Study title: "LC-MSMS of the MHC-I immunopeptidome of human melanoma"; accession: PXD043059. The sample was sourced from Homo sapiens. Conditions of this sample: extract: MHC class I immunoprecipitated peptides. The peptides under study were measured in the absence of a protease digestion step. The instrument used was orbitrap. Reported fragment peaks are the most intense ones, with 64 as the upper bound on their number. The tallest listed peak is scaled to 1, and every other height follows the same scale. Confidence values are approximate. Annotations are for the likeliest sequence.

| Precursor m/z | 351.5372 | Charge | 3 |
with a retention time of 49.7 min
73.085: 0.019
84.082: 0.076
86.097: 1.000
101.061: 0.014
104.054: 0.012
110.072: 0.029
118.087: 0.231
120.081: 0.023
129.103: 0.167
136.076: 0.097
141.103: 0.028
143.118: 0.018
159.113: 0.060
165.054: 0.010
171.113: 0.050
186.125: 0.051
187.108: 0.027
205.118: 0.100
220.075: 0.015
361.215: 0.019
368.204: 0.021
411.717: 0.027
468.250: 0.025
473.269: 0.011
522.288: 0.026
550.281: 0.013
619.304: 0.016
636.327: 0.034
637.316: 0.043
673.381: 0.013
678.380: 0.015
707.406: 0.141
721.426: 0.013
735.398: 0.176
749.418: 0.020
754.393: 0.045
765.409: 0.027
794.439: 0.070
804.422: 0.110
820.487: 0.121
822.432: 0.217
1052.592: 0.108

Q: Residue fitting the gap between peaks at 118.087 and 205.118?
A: The separation is 87.031, consistent with serine (S) at residue mass 87.032.

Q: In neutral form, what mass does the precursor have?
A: 1051.590 Da, which is the difference m/z − 1.00728 multiplied by 3.

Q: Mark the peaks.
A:
y(1) 118.087
y(2) 205.118
y(6) 754.393
b(2) 171.113
b(6) 749.418
y(2)-H2O 187.108
b(3)-H2O^2 141.103
a(2) 143.118
parent 1052.592
internal-GK 186.125
internal-GKMR 473.269
internal-MRYV 550.281
immonium K-NH3 84.082
immonium L/I 86.097
immonium M 104.054
immonium Y 136.076

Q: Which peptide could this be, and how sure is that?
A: IGKMRYVSV [0.99]

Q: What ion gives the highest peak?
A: The peak at m/z 86.097 is the ion immonium L/I, which here means the immonium ion of leucine or isoleucine.

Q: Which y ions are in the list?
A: y1, y2 and y6.